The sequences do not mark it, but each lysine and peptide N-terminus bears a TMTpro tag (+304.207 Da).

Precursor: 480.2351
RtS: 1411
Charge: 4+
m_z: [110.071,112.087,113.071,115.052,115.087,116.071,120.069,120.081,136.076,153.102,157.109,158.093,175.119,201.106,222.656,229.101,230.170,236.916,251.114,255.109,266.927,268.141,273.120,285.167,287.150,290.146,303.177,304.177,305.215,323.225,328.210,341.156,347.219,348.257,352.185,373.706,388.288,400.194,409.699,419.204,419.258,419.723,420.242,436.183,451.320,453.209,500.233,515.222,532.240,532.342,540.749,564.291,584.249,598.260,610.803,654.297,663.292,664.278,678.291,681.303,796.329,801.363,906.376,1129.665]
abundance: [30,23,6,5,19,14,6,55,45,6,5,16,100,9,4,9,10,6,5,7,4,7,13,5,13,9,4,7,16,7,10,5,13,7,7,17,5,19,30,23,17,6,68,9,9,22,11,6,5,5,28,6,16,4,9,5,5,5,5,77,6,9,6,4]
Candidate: DFRDQRDPMYDR - 99%
Calculated monoisotopic mass: 1916.9124 Da; Matched intensity: 67%; Bond coverage: 9 of 11; Species: Homo sapiens; Observed mass: 1916.911 Da; Order not fixed by the main ion series: F2-R3, Q5-R6
Peak labels: 112.09 Imm-R-NH3, 120.08 Imm-F, 136.08 Imm-Y, 157.11 y_1-H2O, 158.09 y_1-NH3, 175.12 y_1, 201.11 PM-CO internal, 229.10 PM internal, 273.12 y_2-NH3, 285.17 QR internal, 290.15 y_2, 304.18 FR internal, 305.22 whole tag, 341.16 y_5²⁺, 400.19 RDQ internal, 419.20 FRD internal, 419.72 b_4²⁺, 420.24 b_1, 436.18 y_3-NH3, 453.21 y_3, 500.23 y_11³⁺, 515.22 DQRD internal, 532.24 y_8-NH3²⁺, 540.75 y_8²⁺, 584.25 y_4, 598.26 y_9²⁺, 610.80 b_7-NH3²⁺, 663.29 y_5-H2O, 664.28 y_5-NH3, 681.30 y_5, 796.33 y_6

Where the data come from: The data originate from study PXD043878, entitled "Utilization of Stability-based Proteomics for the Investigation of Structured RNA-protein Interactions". Material from Homo sapiens was analysed. Sample details: strain: LNCaP; material: nuclear lysate. The protease here was trypsin. Spectra were acquired by HCD fragmentation; the instrument was Orbitrap Exploris 480.